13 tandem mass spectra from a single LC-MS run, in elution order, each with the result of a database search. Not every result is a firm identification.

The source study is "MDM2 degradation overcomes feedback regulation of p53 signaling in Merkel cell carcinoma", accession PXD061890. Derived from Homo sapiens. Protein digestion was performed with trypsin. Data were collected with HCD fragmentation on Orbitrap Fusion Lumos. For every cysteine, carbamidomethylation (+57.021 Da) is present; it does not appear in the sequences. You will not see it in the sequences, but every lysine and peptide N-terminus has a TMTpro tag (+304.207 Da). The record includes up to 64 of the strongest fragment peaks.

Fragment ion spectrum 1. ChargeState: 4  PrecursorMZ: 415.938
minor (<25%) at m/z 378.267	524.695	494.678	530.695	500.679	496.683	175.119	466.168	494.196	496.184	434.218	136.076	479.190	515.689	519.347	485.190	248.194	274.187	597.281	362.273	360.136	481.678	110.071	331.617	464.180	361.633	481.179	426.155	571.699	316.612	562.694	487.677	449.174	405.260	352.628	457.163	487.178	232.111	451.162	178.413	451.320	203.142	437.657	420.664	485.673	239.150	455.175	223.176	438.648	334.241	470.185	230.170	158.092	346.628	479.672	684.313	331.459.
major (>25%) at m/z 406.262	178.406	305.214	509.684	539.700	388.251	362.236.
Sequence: TLSGM[+15.9949]ESYCVR plus a calcium ion in place of two protons (+37.947 Da), site not determined (90%)
Peak annotations: Imm-Y (136.076) | y1-17 (158.092) | y1 (175.119) | y2 (274.187) | whole tag (305.214) | a1 (378.267) | b1 (406.262) | y6^2 (426.155) | y3 (434.218) | b2 (519.347) | y9-64^2 (539.700) | y9-18^2 (562.694) | y9^2 (571.699) | y4 (597.281) | y5 (684.313)

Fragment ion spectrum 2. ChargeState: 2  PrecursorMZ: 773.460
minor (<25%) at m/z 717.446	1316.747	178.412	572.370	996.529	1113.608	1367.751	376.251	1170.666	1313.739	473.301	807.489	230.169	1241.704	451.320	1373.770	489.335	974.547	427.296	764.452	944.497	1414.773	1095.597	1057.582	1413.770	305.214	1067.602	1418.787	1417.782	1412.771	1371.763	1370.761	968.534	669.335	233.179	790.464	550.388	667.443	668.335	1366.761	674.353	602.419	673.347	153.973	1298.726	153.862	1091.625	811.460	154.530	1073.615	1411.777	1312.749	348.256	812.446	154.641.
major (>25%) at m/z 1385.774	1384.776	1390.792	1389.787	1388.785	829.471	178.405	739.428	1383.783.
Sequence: ALIDQEVK and a sodium ion in place of a proton (+21.982 Da), position not fixed by the fragments (90%)
Peak annotations: whole tag (305.214) | a1 (348.256) | b1 (376.251) | y1 (451.320) | b2 (489.335) | y2 (550.388) | b3 (602.419) | b4 (717.446) | prec-18^2 (764.452) | y4-18 (811.460) | y4-17 (812.446) | y4 (829.471) | y5 (944.497) | a6 (968.534) | b6 (996.529) | y6 (1057.582) | a7 (1067.602) | b7 (1095.597) | y7 (1170.666)

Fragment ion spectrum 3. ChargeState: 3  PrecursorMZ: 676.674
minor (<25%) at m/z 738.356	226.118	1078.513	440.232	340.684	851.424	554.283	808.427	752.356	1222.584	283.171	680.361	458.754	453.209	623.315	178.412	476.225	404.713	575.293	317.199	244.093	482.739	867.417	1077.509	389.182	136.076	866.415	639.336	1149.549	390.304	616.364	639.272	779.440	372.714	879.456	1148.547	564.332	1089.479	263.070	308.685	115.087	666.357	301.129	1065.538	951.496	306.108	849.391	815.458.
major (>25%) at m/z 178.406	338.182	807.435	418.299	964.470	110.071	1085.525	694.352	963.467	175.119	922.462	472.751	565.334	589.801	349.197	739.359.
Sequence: IM[+15.9949]DQAANPQYVWDR isolated at M+1 (99%)
Peak annotations: Imm-Y (136.076) | y1 (175.119) | PQY internal (389.182) | a1 (390.304) | b1 (418.299) | y3 (476.225) | b2 (565.334) | y4 (575.293) | b3-64 (616.364) | b3 (680.361) | y5 (738.356) | y5 M+1 (739.359) | b4 (808.427) | b5-64 (815.458) | y6-17 (849.391) | y6 (866.415) | y6 M+1 (867.417) | b5 (879.456) | y7 (963.467) | y7 M+1 (964.470) | y8 (1077.509) | y8 M+1 (1078.513) | y9 (1148.547) | y9 M+1 (1149.549)

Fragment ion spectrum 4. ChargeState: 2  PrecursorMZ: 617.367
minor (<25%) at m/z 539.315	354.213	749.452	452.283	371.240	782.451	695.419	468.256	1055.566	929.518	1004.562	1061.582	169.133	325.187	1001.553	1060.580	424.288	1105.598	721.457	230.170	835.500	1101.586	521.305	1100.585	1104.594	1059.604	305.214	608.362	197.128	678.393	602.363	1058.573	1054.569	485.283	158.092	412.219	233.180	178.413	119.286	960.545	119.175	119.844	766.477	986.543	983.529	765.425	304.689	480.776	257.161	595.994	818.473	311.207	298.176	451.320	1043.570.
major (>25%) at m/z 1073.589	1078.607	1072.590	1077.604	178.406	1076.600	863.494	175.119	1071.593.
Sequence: FSPLNPVR (99%)
Peak annotations: y1-17 (158.092) | y1 (175.119) | y2-17 (257.161) | SPL internal (298.176) | whole tag (305.214) | PLN internal (325.187) | y3-17 (354.213) | y3 (371.240) | SPLN internal (412.219) | a1 (424.288) | b1 (452.283) | y4-17 (468.256) | y4 (485.283) | b2-18 (521.305) | b2 (539.315) | prec-18^2 (608.362) | y6-17 (678.393) | y6 (695.419) | a4 (721.457) | b4 (749.452) | y7-17 (765.425) | y7 (782.451) | a5 (835.500) | b5 (863.494) | b6 (960.545)

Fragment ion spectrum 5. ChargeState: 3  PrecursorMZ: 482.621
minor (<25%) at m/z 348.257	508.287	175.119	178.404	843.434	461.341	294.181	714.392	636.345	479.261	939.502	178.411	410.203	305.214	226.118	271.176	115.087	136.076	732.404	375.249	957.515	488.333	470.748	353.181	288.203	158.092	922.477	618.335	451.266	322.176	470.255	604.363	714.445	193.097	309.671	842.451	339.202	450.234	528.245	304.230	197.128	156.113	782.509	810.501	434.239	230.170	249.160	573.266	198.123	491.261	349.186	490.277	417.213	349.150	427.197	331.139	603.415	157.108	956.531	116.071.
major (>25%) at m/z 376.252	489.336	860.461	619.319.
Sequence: none found

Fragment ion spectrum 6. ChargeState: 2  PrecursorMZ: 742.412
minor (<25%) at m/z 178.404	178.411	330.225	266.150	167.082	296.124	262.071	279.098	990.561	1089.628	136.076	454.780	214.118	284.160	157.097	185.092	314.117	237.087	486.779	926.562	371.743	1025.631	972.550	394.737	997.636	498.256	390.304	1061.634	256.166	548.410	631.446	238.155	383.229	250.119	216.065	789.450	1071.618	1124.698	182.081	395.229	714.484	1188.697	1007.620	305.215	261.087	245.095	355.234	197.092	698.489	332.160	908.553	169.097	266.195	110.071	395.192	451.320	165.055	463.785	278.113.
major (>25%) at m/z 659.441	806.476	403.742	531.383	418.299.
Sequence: LLQM[+15.9949]PSVVNY (99%)
Peak annotations: Imm-Y (136.076) | PS-28 internal (157.097) | PS-18 internal (167.082) | y1 (182.081) | PS internal (185.092) | VN internal (214.118) | M[+15.9949]P internal (245.095) | PSV-18 internal (266.150) | y2-18 (278.113) | y2-17 (279.098) | PSV internal (284.160) | y2 (296.124) | whole tag (305.215) | PSVV internal (383.229) | a1 (390.304) | y3 (395.192) | b1 (418.299) | b2 (531.383) | a3 (631.446) | b3 (659.441) | b4-17 (789.450) | b4 (806.476) | b6-64 (926.562) | b6-18 (972.550) | b6 (990.561) | b7-64 (1025.631) | a7 (1061.634) | b7-18 (1071.618) | b7 (1089.628) | b8-64 (1124.698) | b8 (1188.697)

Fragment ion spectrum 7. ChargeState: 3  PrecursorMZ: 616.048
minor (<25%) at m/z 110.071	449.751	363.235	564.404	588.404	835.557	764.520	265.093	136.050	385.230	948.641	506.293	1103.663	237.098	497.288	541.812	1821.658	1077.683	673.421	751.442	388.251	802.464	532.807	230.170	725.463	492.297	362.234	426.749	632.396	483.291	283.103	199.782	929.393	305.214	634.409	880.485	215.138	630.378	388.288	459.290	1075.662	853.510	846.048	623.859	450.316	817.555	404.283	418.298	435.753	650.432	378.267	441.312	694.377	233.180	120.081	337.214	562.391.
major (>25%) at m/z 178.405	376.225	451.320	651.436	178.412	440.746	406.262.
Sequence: TP[+15.9949]LHEIALSIK (65%); or TPLH[+15.9949]EIALSIK (5%)
The fragments leave the site open.
Peak annotations (top candidate): Imm-H (110.071) | whole tag (305.214) | b4-18^2 (376.225) | a1 (378.267) | b4^2 (385.230) | b1 (406.262) | b5-18^2 (440.746) | b5^2 (449.751) | y1 (451.320) | b6-18^2 (497.288) | b6^2 (506.293) | b7-18^2 (532.807) | b7^2 (541.812) | y2 (564.404) | b3 (632.396) | y3-17 (634.409) | y3 (651.436) | b4-18 (751.442) | y4 (764.520) | y5 (835.557) | b5-18 (880.485) | y6 (948.641) | y7 (1077.683)

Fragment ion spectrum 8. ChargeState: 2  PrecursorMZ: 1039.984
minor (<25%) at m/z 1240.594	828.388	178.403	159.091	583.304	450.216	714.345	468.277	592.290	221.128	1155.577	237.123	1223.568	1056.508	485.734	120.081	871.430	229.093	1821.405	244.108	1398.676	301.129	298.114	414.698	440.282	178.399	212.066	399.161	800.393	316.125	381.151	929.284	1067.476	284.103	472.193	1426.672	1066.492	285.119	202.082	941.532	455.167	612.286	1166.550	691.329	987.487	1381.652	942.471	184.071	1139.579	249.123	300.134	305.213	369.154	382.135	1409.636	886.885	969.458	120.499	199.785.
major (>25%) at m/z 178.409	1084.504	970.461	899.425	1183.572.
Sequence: YDMNAANVGWNNSTFA (99%)
Peak annotations: Imm-F (120.081) | Imm-W (159.091) | NS-18 internal (184.071) | NS internal (202.082) | TF-28 internal (221.128) | NN internal (229.093) | y2 (237.123) | GW internal (244.108) | TF internal (249.123) | NNS-18 internal (298.114) | WN internal (301.129) | whole tag (305.213) | NNS internal (316.125) | a1 (440.282) | b1 (468.277) | GWNN internal (472.193) | b2 (583.304) | b3 (714.345) | a4 (800.393) | b4 (828.388) | a5 (871.430) | b5 (899.425) | a6 (942.471) | b6 (970.461) | a7 (1056.508) | b7-18 (1066.492) | b7-17 (1067.476) | b7 (1084.504) | a8 (1155.577) | b8-17 (1166.550) | b8 (1183.572) | b9-17 (1223.568) | b9 (1240.594) | a10 (1398.676) | b10-17 (1409.636) | b10 (1426.672)

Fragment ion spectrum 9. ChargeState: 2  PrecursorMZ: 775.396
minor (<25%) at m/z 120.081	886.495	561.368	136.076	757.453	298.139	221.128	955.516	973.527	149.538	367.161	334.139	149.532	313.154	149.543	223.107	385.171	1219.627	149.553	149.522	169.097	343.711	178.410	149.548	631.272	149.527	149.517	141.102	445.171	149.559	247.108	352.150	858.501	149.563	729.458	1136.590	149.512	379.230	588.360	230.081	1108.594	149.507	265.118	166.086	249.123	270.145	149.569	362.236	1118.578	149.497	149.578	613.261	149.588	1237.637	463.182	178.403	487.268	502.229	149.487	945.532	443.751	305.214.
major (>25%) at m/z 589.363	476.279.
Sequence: GNIPAESYTFF (99%)
Peak annotations: Imm-F (120.081) | Imm-Y (136.076) | PA-28 internal (141.102) | y1 (166.086) | PA internal (169.097) | TF-28 internal (221.128) | YT-18 internal (247.108) | TF internal (249.123) | YT internal (265.118) | PAE internal (298.139) | whole tag (305.214) | y2 (313.154) | SYT-18 internal (334.139) | SYT internal (352.150) | b1 (362.236) | PAES internal (385.171) | b2 (476.279) | a3 (561.368) | b3 (589.363) | a5 (729.458) | b5 (757.453) | a6 (858.501) | b6 (886.495) | a7 (945.532) | b7-18 (955.516) | b7 (973.527) | a8 (1108.594) | b8-18 (1118.578) | b8 (1136.590) | b9-18 (1219.627) | b9 (1237.637)

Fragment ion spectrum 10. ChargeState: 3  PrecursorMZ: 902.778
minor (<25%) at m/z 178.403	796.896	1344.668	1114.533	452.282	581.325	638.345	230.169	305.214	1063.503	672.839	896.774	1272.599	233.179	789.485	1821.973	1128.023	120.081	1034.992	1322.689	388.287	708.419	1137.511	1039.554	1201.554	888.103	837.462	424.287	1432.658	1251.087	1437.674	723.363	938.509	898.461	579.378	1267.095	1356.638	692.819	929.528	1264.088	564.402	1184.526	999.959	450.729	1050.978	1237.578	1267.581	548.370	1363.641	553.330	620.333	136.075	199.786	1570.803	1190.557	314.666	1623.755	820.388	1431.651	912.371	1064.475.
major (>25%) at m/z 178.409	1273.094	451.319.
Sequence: unknown

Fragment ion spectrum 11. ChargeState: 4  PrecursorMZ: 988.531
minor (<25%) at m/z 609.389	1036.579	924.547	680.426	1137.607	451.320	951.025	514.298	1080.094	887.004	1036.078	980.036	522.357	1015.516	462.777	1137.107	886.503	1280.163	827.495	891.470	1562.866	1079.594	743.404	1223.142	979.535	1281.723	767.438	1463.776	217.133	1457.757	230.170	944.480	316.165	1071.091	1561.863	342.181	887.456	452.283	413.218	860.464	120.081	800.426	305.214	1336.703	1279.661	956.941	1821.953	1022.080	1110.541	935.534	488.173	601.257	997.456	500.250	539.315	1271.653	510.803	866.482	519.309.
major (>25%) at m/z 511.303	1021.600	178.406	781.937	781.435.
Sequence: FSGFGSGAGGKPLEGLSN[+0.9840]GNNITSAPPFASAK (85%)
Peak annotations: Imm-F (120.081) | whole tag (305.214) | PFA internal (316.165) | PPF internal (342.181) | APPF internal (413.218) | y1 (451.320) | b1 (452.283) | y6^2 (462.777) | PPFAS internal (500.250) | y7^2 (511.303) | y2 (522.357) | b2 (539.315) | y3 (609.389) | y4 (680.426) | b4 (743.404) | b11^2 (781.435) | b11^2 M+1 (781.937) | b5 (800.426) | y5 (827.495) | b13^2 (886.503) | b13^2 M+1 (887.004) | b6 (887.456) | y6 (924.547) | b7 (944.480) | b14^2 (951.025) | b15^2 (979.535) | b15^2 M+1 (980.036) | b8 (1015.516) | y7 (1021.600) | b16^2 (1036.078) | b16^2 M+1 (1036.579) | b17^2 (1079.594) | b17^2 M+1 (1080.094) | b18^2 (1137.107) | b18^2 M+1 (1137.607) | b21^2 (1279.661) | b21^2 M+1 (1280.163) | b11 (1561.863) | b11 M+1 (1562.866)

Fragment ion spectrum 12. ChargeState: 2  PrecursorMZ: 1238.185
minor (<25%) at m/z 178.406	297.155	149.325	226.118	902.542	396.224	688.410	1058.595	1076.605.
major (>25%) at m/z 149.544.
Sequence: HFVTISSPLATQIPQAVGAAY (60%)
Peak annotations: b3 (688.410) | b5 (902.542) | b7-18 (1058.595) | b7 (1076.605)

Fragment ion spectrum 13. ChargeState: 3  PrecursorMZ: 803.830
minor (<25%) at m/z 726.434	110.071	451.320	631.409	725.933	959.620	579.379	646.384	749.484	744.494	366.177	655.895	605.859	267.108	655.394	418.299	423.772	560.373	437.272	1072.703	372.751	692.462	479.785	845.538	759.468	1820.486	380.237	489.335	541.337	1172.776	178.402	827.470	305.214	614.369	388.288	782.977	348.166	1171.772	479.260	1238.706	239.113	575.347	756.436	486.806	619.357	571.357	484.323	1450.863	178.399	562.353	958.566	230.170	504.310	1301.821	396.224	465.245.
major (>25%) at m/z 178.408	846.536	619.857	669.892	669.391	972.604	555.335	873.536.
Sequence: IAAAIEVHEVLLPGLQK (99%)
Peak annotations: Imm-H (110.071) | HE-28 internal (239.113) | HE internal (267.108) | whole tag (305.214) | EVH-18 internal (348.166) | EVH internal (366.177) | PGLQ internal (396.224) | b1 (418.299) | y5^2 (423.772) | y1 (451.320) | VHEV internal (465.245) | IEVH internal (479.260) | b2 (489.335) | b8^2 (555.335) | b3 (560.373) | y2-17 (562.353) | y2 (579.379) | b9^2 (619.857) | b4 (631.409) | b10^2 (669.391) | b10^2 M+1 (669.892) | y3 (692.462) | b11^2 (725.933) | b11^2 M+1 (726.434) | b5 (744.494) | y4 (749.484) | a6 (845.538) | y5 (846.536) | b6 (873.536) | y6 (959.620) | b7 (972.604) | y7 (1072.703) | y8 (1171.772) | y8 M+1 (1172.776) | b9 (1238.706) | b11 (1450.863)